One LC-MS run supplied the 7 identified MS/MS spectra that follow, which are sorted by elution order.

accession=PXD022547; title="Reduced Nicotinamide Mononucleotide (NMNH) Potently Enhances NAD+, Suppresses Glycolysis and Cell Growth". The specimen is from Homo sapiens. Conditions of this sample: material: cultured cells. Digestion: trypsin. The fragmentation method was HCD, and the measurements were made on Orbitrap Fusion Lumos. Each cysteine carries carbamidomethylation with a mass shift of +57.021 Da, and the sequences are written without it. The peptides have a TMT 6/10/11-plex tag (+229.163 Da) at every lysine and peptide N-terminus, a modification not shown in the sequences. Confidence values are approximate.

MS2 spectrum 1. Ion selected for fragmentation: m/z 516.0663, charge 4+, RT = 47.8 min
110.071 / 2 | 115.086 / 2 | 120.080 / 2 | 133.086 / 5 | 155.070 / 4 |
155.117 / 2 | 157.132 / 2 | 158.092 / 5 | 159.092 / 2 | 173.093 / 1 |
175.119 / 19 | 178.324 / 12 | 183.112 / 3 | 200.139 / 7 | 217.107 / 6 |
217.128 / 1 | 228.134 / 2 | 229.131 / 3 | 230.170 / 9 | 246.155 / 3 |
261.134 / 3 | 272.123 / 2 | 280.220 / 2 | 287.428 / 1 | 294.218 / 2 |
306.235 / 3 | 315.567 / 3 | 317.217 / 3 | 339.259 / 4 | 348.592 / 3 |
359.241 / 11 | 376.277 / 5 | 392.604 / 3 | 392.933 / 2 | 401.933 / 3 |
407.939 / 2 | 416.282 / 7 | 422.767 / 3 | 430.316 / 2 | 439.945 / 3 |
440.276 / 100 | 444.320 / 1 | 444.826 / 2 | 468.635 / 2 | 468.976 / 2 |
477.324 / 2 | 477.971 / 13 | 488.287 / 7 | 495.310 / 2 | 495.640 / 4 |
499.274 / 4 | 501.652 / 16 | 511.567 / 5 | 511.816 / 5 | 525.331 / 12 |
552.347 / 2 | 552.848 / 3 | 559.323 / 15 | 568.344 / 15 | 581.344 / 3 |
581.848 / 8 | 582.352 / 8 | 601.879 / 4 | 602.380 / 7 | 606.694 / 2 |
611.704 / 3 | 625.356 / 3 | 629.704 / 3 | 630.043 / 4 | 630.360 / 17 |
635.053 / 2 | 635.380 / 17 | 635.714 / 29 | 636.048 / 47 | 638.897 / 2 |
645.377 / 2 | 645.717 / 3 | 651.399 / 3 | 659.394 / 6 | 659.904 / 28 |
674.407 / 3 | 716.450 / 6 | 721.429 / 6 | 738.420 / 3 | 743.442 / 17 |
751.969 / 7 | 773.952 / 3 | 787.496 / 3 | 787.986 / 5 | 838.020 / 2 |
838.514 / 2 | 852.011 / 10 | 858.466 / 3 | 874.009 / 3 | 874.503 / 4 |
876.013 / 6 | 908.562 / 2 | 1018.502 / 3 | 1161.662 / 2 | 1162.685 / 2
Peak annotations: 175.119 -> y1; 246.155 -> y2; 359.241 -> y3; 488.287 -> y4; 559.323 -> y5; 630.360 -> y6; 743.442 -> y7; 858.466 -> y8; 1018.502 -> y9; 294.218 -> b1^2; 315.567 -> b2^3; 348.592 -> b3^3; 401.933 -> b4^3; 659.904 -> b5^2; 440.276 -> b5^3; 716.450 -> b6^2; 477.971 -> b6^3; 751.969 -> b7^2; 501.652 -> b7^3; 787.496 -> b8^2; 525.331 -> b8^3; 852.011 -> b9^2; 568.344 -> b9^3; 908.562 -> b10^2; 629.704 -> b11^3; 158.092 -> y1-NH3; 229.131 -> y2-NH3; 651.399 -> b5-NH3^2; 511.567 -> prec-H2O^4; 511.816 -> prec-NH3^4; 272.123 -> internal AAE; 230.170 -> cleaved tag; 630.043 -> b11^3 13C
Assignment: KKVCDIAAELAR
Confidence: 0.99
Share of listed intensity explained: 54%
Neutral mass: 2060.236 Da

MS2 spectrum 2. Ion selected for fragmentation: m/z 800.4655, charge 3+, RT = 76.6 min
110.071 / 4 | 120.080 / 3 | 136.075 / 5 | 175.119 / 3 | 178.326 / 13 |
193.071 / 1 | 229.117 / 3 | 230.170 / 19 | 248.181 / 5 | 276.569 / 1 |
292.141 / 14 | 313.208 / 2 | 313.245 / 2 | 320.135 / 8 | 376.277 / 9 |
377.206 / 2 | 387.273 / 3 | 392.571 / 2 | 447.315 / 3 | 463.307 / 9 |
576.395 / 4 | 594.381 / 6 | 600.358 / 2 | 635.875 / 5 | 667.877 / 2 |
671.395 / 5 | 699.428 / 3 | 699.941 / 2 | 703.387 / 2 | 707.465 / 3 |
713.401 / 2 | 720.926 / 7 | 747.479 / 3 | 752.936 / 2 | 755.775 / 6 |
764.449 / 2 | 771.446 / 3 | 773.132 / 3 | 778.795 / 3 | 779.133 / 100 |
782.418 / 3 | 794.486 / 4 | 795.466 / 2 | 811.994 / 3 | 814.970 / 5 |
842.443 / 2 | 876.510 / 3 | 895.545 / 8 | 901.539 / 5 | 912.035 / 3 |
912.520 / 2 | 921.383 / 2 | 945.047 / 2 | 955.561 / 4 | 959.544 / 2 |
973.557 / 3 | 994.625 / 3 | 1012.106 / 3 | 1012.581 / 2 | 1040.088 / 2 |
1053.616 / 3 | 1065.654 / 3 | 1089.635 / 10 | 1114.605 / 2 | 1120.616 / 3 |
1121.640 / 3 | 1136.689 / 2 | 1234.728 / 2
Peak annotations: 376.277 -> y1; 447.315 -> y2; 594.381 -> y3; 707.465 -> y4; 794.486 -> y5; 895.545 -> y6; 994.625 -> y7; 1065.654 -> y8; 1136.689 -> y9; 747.479 -> y10^2; 811.994 -> y11^2; 876.510 -> y12^2; 912.035 -> y13^2; 955.561 -> y14^2; 1012.106 -> y15^2; 377.206 -> b1; 667.877 -> b8^2; 703.387 -> b9^2; 752.936 -> b10^2; 713.401 -> b5-CH4SO; 842.443 -> b6-CH4SO; 779.133 -> prec-CH4SO^3; 120.080 -> imm F; 230.170 -> cleaved tag
Assignment: M[+15.9949]LSAEEKAAVTSLFAK
Confidence: 0.99
Share of listed intensity explained: 53%
Neutral mass: 2398.375 Da

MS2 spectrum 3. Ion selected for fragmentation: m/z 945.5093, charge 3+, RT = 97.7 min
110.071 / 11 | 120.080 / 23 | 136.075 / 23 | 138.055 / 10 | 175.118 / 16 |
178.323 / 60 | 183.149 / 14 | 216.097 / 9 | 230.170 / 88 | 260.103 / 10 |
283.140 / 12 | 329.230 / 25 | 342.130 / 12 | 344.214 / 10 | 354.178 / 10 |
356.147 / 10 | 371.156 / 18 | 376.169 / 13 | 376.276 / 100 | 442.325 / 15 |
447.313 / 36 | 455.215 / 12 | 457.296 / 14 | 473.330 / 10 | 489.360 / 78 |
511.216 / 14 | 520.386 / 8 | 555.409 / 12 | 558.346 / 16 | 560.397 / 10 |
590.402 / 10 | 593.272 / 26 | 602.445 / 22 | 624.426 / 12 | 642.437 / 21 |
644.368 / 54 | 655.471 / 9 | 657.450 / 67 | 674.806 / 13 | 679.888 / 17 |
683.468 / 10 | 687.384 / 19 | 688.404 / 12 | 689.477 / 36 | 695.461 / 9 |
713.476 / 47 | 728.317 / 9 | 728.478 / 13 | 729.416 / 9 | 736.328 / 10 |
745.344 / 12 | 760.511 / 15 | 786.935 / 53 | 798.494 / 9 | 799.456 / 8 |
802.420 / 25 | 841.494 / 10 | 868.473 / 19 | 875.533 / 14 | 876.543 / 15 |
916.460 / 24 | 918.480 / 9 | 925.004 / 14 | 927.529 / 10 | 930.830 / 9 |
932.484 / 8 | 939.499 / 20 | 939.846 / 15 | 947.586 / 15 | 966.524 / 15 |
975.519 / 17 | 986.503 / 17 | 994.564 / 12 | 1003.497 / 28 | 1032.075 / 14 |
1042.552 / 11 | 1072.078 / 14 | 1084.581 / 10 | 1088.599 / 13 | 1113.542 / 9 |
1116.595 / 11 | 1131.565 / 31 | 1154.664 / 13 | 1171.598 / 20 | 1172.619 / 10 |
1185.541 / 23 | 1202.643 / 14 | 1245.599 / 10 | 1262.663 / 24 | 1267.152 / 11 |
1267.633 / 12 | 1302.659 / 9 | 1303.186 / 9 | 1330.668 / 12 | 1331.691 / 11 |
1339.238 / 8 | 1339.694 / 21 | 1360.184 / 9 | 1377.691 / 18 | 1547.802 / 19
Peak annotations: 175.118 -> y1; 986.503 -> y7; 1262.663 -> y9; 1377.691 -> y10; 1547.802 -> y12; 687.384 -> b4; 644.368 -> b7^2; 679.888 -> b8^2; 729.416 -> b9^2; 786.935 -> b10^2; 868.473 -> b11^2; 925.004 -> b12^2; 975.519 -> b13^2; 966.524 -> b13-H2O^2; 939.499 -> prec-H2O^3; 939.846 -> prec-NH3^3; 120.080 -> imm F; 136.075 -> imm Y; 230.170 -> cleaved tag
Assignment: TIENKQDAVDYLTWTFLYR
Confidence: 0.98
Share of listed intensity explained: 25%
Neutral mass: 2833.506 Da
Probably co-isolated: NLTEDNSQNQDLIAKMEEQGLADASLLK, charge 4, m/z 944.76; its peaks: 376.276 -> y1; 457.296 -> b2; 489.360 -> y2; 558.346 -> b3; 602.445 -> y3; 689.477 -> y4; 760.511 -> y5; 875.533 -> y6; 916.460 -> b6

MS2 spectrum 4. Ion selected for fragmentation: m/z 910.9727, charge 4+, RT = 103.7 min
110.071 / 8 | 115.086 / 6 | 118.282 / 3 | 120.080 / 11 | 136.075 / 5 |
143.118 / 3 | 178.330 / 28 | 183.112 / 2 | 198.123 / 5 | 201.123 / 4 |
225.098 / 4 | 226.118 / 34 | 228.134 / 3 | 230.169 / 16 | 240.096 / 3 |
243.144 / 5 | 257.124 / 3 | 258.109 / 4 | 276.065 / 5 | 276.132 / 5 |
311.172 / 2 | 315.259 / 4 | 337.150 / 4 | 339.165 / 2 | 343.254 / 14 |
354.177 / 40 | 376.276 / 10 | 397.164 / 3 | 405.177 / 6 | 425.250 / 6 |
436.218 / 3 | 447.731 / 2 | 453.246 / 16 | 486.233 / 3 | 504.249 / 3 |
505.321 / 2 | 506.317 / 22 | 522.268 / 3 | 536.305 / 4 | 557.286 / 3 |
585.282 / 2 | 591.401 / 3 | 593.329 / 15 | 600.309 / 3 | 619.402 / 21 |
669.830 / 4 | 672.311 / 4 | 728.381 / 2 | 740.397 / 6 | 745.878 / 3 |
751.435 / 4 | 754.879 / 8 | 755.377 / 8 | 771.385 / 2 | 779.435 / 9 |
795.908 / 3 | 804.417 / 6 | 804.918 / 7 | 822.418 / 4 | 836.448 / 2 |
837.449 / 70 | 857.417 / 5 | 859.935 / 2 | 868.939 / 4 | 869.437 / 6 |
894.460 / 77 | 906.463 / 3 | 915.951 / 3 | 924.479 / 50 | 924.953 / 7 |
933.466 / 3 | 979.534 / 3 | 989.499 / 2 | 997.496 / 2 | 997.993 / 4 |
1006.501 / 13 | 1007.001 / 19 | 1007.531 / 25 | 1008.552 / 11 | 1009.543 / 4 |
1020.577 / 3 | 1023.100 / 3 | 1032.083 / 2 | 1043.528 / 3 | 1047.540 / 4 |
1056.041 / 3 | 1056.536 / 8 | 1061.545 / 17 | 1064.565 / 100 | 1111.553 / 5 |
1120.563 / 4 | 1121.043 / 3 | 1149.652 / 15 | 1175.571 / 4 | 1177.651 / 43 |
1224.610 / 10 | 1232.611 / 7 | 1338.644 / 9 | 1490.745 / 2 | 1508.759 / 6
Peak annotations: 376.276 -> y1; 536.305 -> y2; 593.329 -> y3; 740.397 -> y4; 837.449 -> y5; 924.479 -> y6; 1061.545 -> y7; 1224.610 -> y8; 1338.644 -> y9; 669.830 -> y9^2; 1508.759 -> y11; 754.879 -> y11^2; 804.417 -> y12^2; 868.939 -> y13^2; 1006.501 -> y15^2; 1056.041 -> y16^2; 1232.611 -> y19^2; 343.254 -> b1; 506.317 -> b2; 619.402 -> b3; 779.435 -> b4; 894.460 -> b5; 1007.531 -> b6; 1064.565 -> b7; 1177.651 -> b8; 1043.528 -> y7-H2O; 522.268 -> y7-H2O^2; 1490.745 -> y11-H2O; 745.878 -> y11-H2O^2; 795.908 -> y12-NH3^2; 859.935 -> y13-H2O^2; 997.496 -> y15-H2O^2; 997.993 -> y15-NH3^2; 1111.553 -> y17-NH3^2; 1175.571 -> y18-NH3^2; 315.259 -> a1; 591.401 -> a3; 751.435 -> a4; 1149.652 -> a8; 906.463 -> prec-H2O^4; 198.123 -> internal PQ-CO; 225.098 -> internal HS; 226.118 -> internal PQ; 228.134 -> internal QV; 240.096 -> internal QE-H2O; 257.124 -> internal QQ; 258.109 -> internal QE; 276.065 -> internal CD; 276.132 -> internal FQ; 354.177 -> internal PQQ; 405.177 -> internal FQE; 453.246 -> internal PQQV; 504.249 -> internal VFQE; 110.071 -> imm H; 120.080 -> imm F; 136.075 -> imm Y; 230.169 -> cleaved tag; 755.377 -> y11^2 13C; 804.918 -> y12^2 13C; 869.437 -> y13^2 13C; 1007.001 -> y15^2 13C; 1056.536 -> y16^2 13C
Assignment: IYLCDIGIPQQVFQEVGINYHSPFGCK
Confidence: 0.99
Share of listed intensity explained: 84%
Neutral mass: 3639.862 Da

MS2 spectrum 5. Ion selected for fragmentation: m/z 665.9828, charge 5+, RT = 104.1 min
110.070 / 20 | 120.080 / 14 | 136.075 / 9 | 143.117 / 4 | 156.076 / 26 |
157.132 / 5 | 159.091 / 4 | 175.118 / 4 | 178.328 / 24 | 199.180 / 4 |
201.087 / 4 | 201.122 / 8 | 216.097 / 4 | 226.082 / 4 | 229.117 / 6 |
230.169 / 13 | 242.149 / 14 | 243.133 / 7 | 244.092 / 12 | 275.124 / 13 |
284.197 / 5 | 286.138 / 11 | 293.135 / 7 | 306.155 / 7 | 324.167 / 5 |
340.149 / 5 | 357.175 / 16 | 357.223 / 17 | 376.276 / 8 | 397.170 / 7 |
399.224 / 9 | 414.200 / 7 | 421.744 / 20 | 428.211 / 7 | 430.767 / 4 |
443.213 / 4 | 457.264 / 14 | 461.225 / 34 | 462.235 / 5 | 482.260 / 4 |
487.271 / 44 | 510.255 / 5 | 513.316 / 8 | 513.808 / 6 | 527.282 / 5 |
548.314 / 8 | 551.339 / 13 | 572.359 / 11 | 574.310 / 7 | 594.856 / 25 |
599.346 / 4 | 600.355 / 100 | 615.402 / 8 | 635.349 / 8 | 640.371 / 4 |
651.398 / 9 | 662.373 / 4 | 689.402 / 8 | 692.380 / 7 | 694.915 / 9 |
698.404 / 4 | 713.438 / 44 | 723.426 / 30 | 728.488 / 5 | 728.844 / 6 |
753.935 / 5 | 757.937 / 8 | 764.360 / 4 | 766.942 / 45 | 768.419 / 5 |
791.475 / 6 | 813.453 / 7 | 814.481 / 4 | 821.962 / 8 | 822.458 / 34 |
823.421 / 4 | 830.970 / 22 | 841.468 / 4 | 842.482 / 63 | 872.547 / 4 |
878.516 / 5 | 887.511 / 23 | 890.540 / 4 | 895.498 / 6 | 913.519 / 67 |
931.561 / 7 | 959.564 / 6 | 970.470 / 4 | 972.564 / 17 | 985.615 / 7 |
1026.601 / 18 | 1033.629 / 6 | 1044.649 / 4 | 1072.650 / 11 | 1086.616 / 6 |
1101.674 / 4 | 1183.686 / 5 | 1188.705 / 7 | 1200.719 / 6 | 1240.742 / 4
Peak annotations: 156.076 -> y1; 293.135 -> y2; 461.225 -> y4; 574.310 -> y5; 931.561 -> y6; 1044.649 -> y7; 1101.674 -> y8; 551.339 -> y8^2; 1188.705 -> y9; 594.856 -> y9^2; 651.398 -> y10^2; 694.915 -> y11^2; 723.426 -> y12^2; 766.942 -> y13^2; 830.970 -> y14^2; 887.511 -> y15^2; 972.564 -> y17^2; 1086.616 -> y19^2; 487.271 -> b2; 600.355 -> b3; 713.438 -> b4; 842.482 -> b5; 913.519 -> b6; 1026.601 -> b7; 275.124 -> y2-H2O; 443.213 -> y4-H2O; 757.937 -> y13-H2O^2; 821.962 -> y14-H2O^2; 822.458 -> y14-NH3^2; 572.359 -> a3; 201.087 -> internal EA; 201.122 -> internal SI; 216.097 -> internal QS; 229.117 -> internal DL; 242.149 -> internal QL; 243.133 -> internal LE; 244.092 -> internal QD; 284.197 -> internal LGL; 286.138 -> internal DLG; 306.155 -> internal PAH; 357.175 -> internal LQD; 399.224 -> internal DLGL; 414.200 -> internal QDLG; 428.211 -> internal ALQD; 615.402 -> internal SGLK; 110.070 -> imm H; 230.169 -> cleaved tag
Assignment: EQLLEALQDLGLLQSGSISGLKIPAHH
Confidence: 0.99
Share of listed intensity explained: 71%
Neutral mass: 3324.878 Da

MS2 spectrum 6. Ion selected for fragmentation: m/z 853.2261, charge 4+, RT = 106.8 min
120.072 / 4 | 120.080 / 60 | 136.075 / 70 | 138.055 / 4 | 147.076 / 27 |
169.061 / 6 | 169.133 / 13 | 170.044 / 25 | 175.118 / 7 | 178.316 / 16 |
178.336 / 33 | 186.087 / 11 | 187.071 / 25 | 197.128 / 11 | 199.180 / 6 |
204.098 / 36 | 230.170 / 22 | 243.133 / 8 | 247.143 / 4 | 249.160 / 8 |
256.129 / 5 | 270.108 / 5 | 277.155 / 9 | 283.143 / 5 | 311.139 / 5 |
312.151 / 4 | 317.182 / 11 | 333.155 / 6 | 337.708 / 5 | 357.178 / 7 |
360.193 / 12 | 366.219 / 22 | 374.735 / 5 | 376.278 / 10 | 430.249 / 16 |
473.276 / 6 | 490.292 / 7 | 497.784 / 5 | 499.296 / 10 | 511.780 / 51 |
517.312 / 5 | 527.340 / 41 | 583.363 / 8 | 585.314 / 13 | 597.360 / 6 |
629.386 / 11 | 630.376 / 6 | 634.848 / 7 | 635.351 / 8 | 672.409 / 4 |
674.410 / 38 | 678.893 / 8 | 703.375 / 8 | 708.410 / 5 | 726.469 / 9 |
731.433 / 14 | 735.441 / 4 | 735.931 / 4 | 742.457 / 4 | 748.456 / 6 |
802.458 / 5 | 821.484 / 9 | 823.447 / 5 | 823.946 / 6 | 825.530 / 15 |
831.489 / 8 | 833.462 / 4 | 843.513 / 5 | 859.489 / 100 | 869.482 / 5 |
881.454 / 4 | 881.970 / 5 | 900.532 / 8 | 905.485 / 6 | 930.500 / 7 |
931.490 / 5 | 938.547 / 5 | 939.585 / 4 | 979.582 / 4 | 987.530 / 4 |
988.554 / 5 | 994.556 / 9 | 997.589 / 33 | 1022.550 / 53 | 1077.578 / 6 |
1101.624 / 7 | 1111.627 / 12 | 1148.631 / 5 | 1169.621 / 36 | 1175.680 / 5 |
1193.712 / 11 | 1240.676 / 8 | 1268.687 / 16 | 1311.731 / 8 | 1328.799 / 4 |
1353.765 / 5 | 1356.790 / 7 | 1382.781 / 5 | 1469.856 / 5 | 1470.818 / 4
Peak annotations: 147.076 -> y1; 204.098 -> y2; 317.182 -> y3; 527.340 -> b3; 674.410 -> b4; 731.433 -> b5; 859.489 -> b6; 1022.550 -> b7; 1169.621 -> b8; 1268.687 -> b9; 1175.680 -> b17^2; 186.087 -> y2-H2O; 187.071 -> y2-NH3; 831.489 -> a6; 994.556 -> a7; 169.133 -> internal PV-CO; 197.128 -> internal PV; 243.133 -> internal LE; 247.143 -> internal FV; 249.160 -> internal YL-CO; 256.129 -> internal PGT; 270.108 -> internal GDP; 277.155 -> internal YL; 283.143 -> internal YF-CO; 311.139 -> internal YF; 333.155 -> internal FGQ; 357.178 -> internal LEN; 360.193 -> internal PVY; 473.276 -> internal PVYL; 629.386 -> internal KVGD; 726.469 -> internal PGTIK; 120.080 -> imm F; 136.075 -> imm Y; 230.170 -> cleaved tag
Assignment: SPLFGQYFVLENPGTIKVGDPVYLLGQ
Confidence: 0.90
Share of listed intensity explained: 55%
Neutral mass: 3408.875 Da

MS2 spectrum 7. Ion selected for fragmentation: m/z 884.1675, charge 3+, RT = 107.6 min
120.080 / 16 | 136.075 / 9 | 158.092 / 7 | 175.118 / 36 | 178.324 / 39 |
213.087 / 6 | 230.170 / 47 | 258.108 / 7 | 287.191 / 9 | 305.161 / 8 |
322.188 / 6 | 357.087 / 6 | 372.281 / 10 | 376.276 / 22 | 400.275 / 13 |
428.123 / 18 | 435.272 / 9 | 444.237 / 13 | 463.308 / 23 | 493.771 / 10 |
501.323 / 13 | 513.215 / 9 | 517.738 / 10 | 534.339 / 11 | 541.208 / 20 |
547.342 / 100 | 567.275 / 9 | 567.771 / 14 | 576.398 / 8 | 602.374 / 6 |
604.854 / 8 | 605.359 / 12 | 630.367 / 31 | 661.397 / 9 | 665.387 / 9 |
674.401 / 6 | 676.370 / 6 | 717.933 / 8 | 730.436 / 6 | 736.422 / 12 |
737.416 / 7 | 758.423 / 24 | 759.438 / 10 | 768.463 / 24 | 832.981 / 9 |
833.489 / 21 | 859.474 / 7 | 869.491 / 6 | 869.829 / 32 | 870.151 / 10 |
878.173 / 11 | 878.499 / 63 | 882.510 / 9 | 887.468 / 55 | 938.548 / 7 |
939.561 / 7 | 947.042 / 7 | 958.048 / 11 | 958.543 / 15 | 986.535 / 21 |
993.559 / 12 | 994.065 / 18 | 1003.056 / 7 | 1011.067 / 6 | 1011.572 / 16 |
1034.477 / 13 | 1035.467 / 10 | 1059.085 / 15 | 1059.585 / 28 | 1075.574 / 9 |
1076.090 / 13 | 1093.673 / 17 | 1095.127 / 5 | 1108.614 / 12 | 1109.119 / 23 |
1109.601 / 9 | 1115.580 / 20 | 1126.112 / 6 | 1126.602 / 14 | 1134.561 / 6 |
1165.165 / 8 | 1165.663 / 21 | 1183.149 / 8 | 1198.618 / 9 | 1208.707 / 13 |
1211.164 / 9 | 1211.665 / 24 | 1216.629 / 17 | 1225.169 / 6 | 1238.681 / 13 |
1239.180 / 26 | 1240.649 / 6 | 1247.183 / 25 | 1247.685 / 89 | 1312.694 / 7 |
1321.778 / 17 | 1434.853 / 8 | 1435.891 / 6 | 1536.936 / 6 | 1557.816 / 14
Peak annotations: 175.118 -> y1; 322.188 -> y2; 435.272 -> y3; 534.339 -> y4; 665.387 -> y5; 736.422 -> y6; 1093.673 -> y7; 547.342 -> y7^2; 1208.707 -> y8; 604.854 -> y8^2; 1321.778 -> y9; 661.397 -> y9^2; 1434.853 -> y10; 717.933 -> y10^2; 768.463 -> y11^2; 832.981 -> y12^2; 882.510 -> y13^2; 947.042 -> y14^2; 1011.067 -> y15^2; 1075.574 -> y16^2; 1126.112 -> y17^2; 287.191 -> b1; 400.275 -> b2; 501.323 -> b3; 630.367 -> b4; 758.423 -> b5; 887.468 -> b6; 986.535 -> b7; 1115.580 -> b8; 1216.629 -> b9; 1557.816 -> b12; 958.048 -> b13^2; 993.559 -> b14^2; 1059.085 -> b15^2; 1108.614 -> b16^2; 1165.165 -> b17^2; 1238.681 -> b18^2; 158.092 -> y1-NH3; 305.161 -> y2-NH3; 1198.618 -> b9-H2O; 1312.694 -> b10-NH3; 372.281 -> a2; 602.374 -> a4; 859.474 -> a6; 958.543 -> a7; 878.173 -> prec-H2O^3; 878.499 -> prec-NH3^3; 258.108 -> internal EQ; 120.080 -> imm F; 230.170 -> cleaved tag; 605.359 -> y8^2 13C; 994.065 -> b14^2 13C; 1059.585 -> b15^2 13C; 1109.119 -> b16^2 13C; 1165.663 -> b17^2 13C; 1239.180 -> b18^2 13C
Assignment: GLTEQEVETILDKAMVLFR
Confidence: 0.99
Share of listed intensity explained: 61%
Neutral mass: 2649.481 Da